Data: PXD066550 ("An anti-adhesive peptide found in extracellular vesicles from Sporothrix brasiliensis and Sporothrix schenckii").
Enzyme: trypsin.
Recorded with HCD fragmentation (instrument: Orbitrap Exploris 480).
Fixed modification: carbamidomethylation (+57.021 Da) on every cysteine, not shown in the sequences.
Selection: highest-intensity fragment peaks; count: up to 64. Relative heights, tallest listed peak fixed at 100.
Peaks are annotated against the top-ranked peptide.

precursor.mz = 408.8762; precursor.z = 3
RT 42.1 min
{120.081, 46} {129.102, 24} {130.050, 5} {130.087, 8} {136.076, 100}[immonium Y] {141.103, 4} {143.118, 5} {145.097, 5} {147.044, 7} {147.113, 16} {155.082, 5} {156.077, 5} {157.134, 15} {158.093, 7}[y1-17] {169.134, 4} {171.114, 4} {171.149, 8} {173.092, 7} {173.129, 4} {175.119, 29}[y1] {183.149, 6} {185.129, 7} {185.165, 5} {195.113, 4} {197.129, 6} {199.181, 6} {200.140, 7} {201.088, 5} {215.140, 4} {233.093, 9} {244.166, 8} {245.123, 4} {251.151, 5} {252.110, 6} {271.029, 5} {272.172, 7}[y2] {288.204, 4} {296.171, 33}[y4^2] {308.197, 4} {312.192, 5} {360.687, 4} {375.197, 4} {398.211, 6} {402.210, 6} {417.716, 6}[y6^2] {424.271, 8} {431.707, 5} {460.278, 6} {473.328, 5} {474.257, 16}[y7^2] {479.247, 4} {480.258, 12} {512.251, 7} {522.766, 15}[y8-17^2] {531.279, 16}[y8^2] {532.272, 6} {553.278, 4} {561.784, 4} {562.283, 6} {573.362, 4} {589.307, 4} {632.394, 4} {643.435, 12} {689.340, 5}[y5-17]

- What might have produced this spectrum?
  YNIQDYRPR
Conf.: 0.99
Lower-ranked matches: nothing close

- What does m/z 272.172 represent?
  m/z: 272.172 | Ion: y2 | Description: the last 2 residues (PR), charge 1+

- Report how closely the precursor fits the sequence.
  The m/z should be 408.8755 in theory, so the error is +1.7 ppm.

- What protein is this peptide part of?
  Phospholipid-transporting ATPase (DRS2, A0ABP0D3S3, Sporothrix eucalyptigena), residues 1324 to 1332; the same sequence is also encoded elsewhere (other genes: 1).